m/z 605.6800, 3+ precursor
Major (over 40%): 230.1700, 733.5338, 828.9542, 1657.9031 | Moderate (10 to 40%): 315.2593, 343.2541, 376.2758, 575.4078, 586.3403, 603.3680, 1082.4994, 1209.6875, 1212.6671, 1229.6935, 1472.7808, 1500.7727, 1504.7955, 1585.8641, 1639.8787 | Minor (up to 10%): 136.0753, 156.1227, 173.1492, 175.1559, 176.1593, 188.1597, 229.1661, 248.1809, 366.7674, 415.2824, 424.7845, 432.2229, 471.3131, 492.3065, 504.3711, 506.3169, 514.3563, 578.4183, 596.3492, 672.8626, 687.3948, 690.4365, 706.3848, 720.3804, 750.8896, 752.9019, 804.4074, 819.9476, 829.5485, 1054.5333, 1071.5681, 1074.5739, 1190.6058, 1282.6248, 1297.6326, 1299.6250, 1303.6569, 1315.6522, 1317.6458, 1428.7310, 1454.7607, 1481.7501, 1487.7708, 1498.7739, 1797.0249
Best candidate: [TMT6plex]-IQDW[Dioxidation]YDK[TMT6plex]K[TMT6plex] (probable, 90%)
Theoretical neutral mass: 1814.0183 Da | Precursor mass error: -0.1 ppm | Cleavages seen: 7 of 7 | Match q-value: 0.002 | From protein: Keratin, type I cytoskeletal 9 (KRT9, P35527) | Location: 185-192 | Species: Homo sapiens
Fragment annotation:
m/z 136.0753: Imm-Y
m/z 230.1700: tag ion
m/z 315.2593: a1
m/z 343.2541: b1
m/z 376.2758: y1
m/z 424.7845: y3(2+)
m/z 471.3131: b2
m/z 506.3169: y4(2+)
m/z 586.3403: b3
m/z 672.8626: y6(2+)
m/z 720.3804: b7(2+)
m/z 733.5338: y2
m/z 804.4074: b4
m/z 1082.4994: b6
m/z 1212.6671: y5-NH3
m/z 1229.6935: y5
m/z 1454.7607: y7-H2O
m/z 1472.7808: y7

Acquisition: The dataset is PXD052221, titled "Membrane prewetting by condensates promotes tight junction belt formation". Species of origin: Canis lupus familiaris. The sample: strain: MDCK-II. Proteins were digested with trypsin. Note that the instrument was Orbitrap Fusion Lumos.